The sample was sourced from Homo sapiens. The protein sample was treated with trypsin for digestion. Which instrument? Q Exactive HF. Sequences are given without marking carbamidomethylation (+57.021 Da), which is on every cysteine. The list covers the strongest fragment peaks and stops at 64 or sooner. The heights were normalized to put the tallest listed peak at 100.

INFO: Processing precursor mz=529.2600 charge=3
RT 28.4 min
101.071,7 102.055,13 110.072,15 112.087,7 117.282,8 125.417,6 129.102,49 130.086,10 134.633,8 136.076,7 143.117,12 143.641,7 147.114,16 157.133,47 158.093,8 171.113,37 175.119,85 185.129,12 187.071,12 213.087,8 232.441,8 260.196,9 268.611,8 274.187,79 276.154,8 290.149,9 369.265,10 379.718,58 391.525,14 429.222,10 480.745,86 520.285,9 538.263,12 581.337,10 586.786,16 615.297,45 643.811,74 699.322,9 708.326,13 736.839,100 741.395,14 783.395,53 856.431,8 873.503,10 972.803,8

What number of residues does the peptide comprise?
It contains 15 residues.

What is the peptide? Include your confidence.
LGEGGPDSDQAIRDR
Match probability: 0.90

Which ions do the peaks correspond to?
imm Q (101.071) | imm E (102.055) | imm R-17 (112.087) | a2 (143.117) | int(AI-28) (157.133) | y1-17 (158.093) | b2 (171.113) | y1 (175.119) | int(AI) (185.129) | int(GE) (187.071) | int(PD) (213.087) | y2 (290.149) | y6(2+) (379.718) | y3-17 (429.222) | y8(2+) (480.745) | y9(2+) (538.263) | y10(2+) (586.786) | y11(2+) (615.297) | y12(2+) (643.811) | y13-18(2+) (699.322) | y13(2+) (708.326) | y14(2+) (736.839) | y6-17 (741.395) | y7-17 (856.431)

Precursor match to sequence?
The computed m/z is 529.2570; the error is therefore +5.6 ppm.

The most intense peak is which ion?
The ion y14(2+) accounts for m/z 736.839: the last 14 residues (GEGGPDSDQAIRDR), charge 2+.